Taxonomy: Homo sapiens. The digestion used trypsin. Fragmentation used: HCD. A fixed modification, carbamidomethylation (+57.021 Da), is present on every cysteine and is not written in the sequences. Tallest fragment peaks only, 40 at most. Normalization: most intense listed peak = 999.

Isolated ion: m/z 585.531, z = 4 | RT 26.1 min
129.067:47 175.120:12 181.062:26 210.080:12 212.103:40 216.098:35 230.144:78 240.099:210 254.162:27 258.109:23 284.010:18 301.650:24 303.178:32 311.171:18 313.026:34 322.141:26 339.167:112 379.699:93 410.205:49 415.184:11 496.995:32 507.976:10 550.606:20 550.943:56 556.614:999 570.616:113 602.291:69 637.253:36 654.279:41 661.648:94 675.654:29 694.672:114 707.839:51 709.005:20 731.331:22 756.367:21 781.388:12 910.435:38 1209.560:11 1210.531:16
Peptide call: [Acetyl]-SQVAEDPRPSQSQEPSDQRR
Confidence: 0.90
Other contenders: n/a
Modified residues: acetylation on the N-terminus; Chemical formula: C93H151N33O38; Theoretical neutral mass: 2338.0898 Da; From protein: 1-aminocyclopropane-1-carboxylate synthase-like protein 1 (ACCS, Q96QU6)
Fragment matches:
175.120 y1
216.098 internal SQ
230.144 y3++
240.099 b2-H2O
254.162 internal PR
258.109 b2
339.167 y8+++
379.699 y6++
410.205 b4-H2O
415.184 internal VAED
556.614 y14+++
654.279 b6-H2O
661.648 y17+++
694.672 y18+++
707.839 y12++